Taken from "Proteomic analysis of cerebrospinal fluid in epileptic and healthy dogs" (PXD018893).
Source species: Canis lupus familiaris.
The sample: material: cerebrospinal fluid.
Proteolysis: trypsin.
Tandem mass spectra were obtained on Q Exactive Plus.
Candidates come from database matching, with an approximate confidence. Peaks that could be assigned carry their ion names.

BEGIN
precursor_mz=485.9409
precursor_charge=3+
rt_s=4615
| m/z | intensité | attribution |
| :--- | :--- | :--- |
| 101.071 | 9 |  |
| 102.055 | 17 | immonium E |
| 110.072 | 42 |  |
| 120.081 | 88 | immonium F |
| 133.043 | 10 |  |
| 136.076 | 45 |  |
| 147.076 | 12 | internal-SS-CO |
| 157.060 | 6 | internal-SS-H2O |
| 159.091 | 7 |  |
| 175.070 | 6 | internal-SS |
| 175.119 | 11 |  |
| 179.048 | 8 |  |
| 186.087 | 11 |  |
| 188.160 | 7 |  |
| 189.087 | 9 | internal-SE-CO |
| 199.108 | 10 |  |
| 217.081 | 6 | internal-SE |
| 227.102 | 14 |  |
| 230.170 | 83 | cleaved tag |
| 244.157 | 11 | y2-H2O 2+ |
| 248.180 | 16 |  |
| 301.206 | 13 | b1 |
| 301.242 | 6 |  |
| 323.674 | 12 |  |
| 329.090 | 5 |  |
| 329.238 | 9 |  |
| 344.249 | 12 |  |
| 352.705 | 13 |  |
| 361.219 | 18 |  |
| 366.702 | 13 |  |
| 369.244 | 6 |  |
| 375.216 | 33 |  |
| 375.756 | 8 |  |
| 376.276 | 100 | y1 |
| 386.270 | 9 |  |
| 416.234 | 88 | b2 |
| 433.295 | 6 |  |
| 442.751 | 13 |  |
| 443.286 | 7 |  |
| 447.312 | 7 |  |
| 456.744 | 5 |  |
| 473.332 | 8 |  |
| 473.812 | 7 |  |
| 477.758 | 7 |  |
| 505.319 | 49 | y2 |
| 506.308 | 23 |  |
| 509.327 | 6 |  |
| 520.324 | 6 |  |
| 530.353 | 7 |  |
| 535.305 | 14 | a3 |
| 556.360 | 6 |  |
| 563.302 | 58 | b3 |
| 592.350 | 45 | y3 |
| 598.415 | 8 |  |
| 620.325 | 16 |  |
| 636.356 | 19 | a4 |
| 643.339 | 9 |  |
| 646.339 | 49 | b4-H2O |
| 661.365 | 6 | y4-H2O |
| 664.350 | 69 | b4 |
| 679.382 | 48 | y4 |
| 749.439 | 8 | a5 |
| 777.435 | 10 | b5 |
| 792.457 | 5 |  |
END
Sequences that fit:
- (tmt)-ADFTLSSEK(tmt) [high]
Modifications: a TMT 6/10/11-plex tag on the N-terminus and a TMT 6/10/11-plex tag on K9; Elemental formula: C59[13C]8H108N12[15N]2O21; Calculated mass: 1454.8023 Da; Explained intensity: 63%; Bonds covered: 8 of 8; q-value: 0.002; Measured neutral mass: 1454.801 Da